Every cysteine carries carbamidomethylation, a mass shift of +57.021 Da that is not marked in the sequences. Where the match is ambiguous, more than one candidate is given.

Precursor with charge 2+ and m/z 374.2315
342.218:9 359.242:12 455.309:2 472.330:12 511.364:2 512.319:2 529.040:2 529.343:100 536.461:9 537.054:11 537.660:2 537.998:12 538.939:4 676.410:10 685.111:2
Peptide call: AFGIALR (0.50) or AFGLAIR (0.50)
Neutral mass: 746.448 Da
Fragment ions (best match):
342.218 9 y(3)-17
359.242 12 y(3)
455.309 2 ?
472.330 12 y(4)
511.364 2 ?
512.319 2 y(5)-17
529.040 2 ?
529.343 100 y(5)
536.461 9 ?
537.054 11 ?
537.660 2 ?
537.998 12 ?
538.939 4 ?
676.410 10 y(6)
685.111 2 ?

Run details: The sample under study is from Pythium sp. PV So7. Enzyme used for proteolysis: trypsin. Measured on Bruker Daltonics micrOTOF series.